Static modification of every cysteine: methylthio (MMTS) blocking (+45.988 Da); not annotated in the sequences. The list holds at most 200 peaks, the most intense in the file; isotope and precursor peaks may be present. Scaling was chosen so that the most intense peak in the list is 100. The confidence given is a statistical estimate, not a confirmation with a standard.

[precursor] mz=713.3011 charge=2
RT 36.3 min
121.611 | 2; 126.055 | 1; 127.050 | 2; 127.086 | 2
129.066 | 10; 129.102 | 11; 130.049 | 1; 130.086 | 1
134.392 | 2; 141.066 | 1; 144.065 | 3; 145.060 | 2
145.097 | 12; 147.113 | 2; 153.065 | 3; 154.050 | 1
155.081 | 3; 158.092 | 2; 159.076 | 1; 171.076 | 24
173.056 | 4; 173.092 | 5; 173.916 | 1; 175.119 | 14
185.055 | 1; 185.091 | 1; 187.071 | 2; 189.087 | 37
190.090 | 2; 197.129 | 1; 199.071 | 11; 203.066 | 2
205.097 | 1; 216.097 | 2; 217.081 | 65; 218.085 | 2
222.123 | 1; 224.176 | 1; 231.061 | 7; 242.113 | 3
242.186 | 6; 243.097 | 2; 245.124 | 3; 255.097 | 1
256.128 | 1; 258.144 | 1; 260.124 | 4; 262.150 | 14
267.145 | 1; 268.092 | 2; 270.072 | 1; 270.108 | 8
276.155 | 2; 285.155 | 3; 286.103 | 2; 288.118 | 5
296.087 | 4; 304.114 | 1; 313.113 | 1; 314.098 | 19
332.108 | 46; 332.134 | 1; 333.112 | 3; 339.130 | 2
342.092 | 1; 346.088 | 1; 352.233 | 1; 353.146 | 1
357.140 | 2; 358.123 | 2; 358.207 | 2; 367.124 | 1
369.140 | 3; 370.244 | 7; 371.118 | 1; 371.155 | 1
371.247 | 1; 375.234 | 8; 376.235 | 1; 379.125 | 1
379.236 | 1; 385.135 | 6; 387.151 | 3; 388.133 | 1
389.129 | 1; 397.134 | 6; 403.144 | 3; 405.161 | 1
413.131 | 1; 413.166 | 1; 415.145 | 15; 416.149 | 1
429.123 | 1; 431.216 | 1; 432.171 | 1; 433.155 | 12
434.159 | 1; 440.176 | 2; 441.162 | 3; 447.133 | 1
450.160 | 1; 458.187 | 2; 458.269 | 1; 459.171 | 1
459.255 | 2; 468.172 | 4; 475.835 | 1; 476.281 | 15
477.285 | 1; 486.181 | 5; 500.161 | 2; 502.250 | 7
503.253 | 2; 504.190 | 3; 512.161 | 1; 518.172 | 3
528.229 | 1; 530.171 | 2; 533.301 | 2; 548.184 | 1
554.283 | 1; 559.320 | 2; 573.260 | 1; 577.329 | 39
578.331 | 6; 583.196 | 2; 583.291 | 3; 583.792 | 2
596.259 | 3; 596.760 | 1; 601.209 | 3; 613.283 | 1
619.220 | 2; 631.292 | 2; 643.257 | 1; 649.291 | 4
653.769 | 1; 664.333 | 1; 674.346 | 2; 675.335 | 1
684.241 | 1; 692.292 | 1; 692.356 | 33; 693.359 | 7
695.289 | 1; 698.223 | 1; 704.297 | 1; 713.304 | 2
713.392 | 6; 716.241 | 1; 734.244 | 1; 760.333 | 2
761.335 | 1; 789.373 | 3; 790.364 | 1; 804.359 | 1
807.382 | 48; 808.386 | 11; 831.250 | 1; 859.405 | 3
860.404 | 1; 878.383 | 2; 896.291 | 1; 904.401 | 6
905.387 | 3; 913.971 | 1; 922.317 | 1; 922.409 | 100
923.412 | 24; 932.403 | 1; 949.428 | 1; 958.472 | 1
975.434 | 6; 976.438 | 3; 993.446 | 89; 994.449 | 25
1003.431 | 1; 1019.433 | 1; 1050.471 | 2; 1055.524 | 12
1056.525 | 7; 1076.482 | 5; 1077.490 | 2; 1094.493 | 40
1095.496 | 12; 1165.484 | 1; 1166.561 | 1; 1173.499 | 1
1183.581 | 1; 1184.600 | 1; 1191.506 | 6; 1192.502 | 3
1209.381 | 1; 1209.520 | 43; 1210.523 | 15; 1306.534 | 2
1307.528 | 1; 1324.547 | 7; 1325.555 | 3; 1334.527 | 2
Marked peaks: 175.119 is y1 +R | 262.150 is y2 +S | 375.234 is y3 +L | 476.281 is y4 +T | 577.329 is y5 +T | 692.356 is y6 +D | 807.382 is y7 +D | 922.409 is y8 +D | 993.446 is y9 +A | 1094.493 is y10 +T | 1209.520 is y11 +D | 1324.547 is y12 +D | 217.081 is b2 +TD | 332.108 is b3 +D | 433.155 is b4 +T | 504.190 is b5 +A | 619.220 is b6 +D | 734.244 is b7 +D | 158.092 is y1-NH3 | 245.124 is y2-NH3 | 358.207 is y3-NH3 | 458.269 is y4-H2O | 459.255 is y4-NH3 | 559.320 is y5-H2O | 674.346 is y6-H2O | 675.335 is y6-NH3 | 789.373 is y7-H2O | 790.364 is y7-NH3 | 904.401 is y8-H2O | 905.387 is y8-NH3 | 975.434 is y9-H2O | 1076.482 is y10-H2O | 1191.506 is y11-H2O | 596.259 is y11-H2O(2+) | 1306.534 is y12-H2O | 653.769 is y12-H2O(2+) | 199.071 is b2-H2O | 314.098 is b3-H2O | 415.145 is b4-H2O | 486.181 is b5-H2O | 601.209 is b6-H2O | 716.241 is b7-H2O | 189.087 is a2 | 304.114 is a3 | 405.161 is a4 | 704.297 is precursor-H2O(2+) | 713.304 is precursor(2+) | 145.097 is TA-CO internal | 155.081 is TA-H2O internal | 159.076 is AD-CO internal | 173.092 is TA internal | 187.071 is AD internal | 203.066 is DD-CO internal | 231.061 is DD internal | 270.108 is DTA-H2O internal | 288.118 is DTA internal | 346.088 is DDD internal | 403.144 is DDTA internal | 431.216 is DTTL internal | 447.133 is DDDT internal | 190.090 is a2+i | 218.085 is b2+i | 333.112 is b3+i | 376.235 is y3+i | 416.149 is b4-H2O+i | 434.159 is b4+i | 477.285 is y4+i | 578.331 is y5+i | 596.760 is y11-H2O(2+)+i | 693.359 is y6+i | 808.386 is y7+i | 923.412 is y8+i | 976.438 is y9-H2O+i | 994.449 is y9+i | 1077.490 is y10-H2O+i | 1095.496 is y10+i | 1192.502 is y11-H2O+i | 1210.523 is y11+i | 1307.528 is y12-H2O+i | 1325.555 is y12+i
Interpretation: TDDTADDDTTLSR, probability 0.99
Formula: C54H88N16O29
Calculated mass: 1424.5903 Da
Cleavages seen: 12 of 12
From protein: Uncharacterized protein (MARPO_0081s0068, A0A2R6WKH0)
Taxon: Marchantia polymorpha
Order taken from the database: none

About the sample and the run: organism=Marchantia polymorpha. Cleaved with trypsin. Fragmentation: HCD; instrument: Orbitrap Exploris 480.